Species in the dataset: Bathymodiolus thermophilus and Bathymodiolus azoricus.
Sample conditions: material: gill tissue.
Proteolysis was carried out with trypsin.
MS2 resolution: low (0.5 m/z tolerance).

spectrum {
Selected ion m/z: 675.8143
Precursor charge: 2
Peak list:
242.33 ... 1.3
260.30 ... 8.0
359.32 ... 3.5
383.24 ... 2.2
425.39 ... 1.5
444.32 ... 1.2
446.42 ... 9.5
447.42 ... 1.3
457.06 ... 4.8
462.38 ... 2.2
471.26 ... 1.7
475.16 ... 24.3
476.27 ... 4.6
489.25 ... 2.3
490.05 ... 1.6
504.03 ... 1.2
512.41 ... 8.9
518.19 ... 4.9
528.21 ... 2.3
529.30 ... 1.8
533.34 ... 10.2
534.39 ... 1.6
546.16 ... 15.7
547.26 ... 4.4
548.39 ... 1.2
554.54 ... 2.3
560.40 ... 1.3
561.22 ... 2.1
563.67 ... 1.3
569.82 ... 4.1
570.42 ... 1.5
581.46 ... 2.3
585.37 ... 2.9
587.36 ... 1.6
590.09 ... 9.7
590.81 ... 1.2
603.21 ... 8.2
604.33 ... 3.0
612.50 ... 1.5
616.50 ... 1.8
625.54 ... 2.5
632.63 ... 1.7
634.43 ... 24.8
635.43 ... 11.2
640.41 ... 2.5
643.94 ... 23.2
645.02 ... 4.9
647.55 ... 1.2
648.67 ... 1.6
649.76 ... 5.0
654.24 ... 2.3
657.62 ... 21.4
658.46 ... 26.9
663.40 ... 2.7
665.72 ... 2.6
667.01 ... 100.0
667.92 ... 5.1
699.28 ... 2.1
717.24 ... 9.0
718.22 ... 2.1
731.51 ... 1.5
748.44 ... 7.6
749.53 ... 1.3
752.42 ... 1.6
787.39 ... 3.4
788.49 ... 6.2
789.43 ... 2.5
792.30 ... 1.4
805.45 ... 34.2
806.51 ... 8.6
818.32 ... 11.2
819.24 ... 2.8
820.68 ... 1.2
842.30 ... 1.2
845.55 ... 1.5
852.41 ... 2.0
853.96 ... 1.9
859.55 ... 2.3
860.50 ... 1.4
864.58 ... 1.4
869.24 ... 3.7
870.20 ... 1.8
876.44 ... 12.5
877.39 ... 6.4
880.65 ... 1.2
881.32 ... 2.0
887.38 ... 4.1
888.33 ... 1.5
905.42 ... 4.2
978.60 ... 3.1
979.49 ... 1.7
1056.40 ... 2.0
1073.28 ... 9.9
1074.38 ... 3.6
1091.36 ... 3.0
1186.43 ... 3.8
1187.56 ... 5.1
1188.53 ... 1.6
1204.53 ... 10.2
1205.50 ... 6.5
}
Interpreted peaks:
| m/z | ion |
|---|---|
| 260.30 | y2 |
| 359.32 | y3 |
| 446.42 | y4 |
| 533.34 | y5 |
| 634.43 | y6 |
| 748.44 | y7 |
| 805.45 | y8 |
| 876.44 | y9 |
| 512.41 | y10²⁺ |
| 569.82 | y11²⁺ |
| 475.16 | b4 |
| 546.16 | b5 |
| 603.21 | b6 |
| 717.24 | b7 |
| 818.32 | b8 |
| 905.42 | b9 |
| 1091.36 | b11 |
| 1204.53 | b12 |
| 787.39 | y8-H2O |
| 788.49 | y8-NH3 |
| 859.55 | y9-NH3 |
| 457.06 | b4-H2O |
| 528.21 | b5-H2O |
| 699.28 | b7-H2O |
| 887.38 | b9-H2O |
| 1186.43 | b12-H2O |
| 1187.56 | b12-NH3 |
| 518.19 | a5 |
| 667.01 | p-H2O²⁺ |
| 447.42 | y4 M+1 |
| 476.27 | b4 M+1 |
| 534.39 | y5 M+1 |
| 547.26 | b5 M+1 |
| 604.33 | b6 M+1 |
| 635.43 | y6 M+1 |
| 718.22 | b7 M+1 |
| 749.53 | y7 M+1 |
| 789.43 | y8-NH3 M+1 |
| 806.51 | y8 M+1 |
| 819.24 | b8 M+1 |
| 860.50 | y9-NH3 M+1 |
| 1188.53 | b12-NH3 M+1 |
| 1205.50 | b12 M+1 |
Ranking: {"(-17.03)-QTDM(+15.99)AGNTSSVLK": "99%"}
Share of listed intensity explained: 67% | Bonds covered: 11 of 12 | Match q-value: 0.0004 | Neutral mass: 1349.614 Da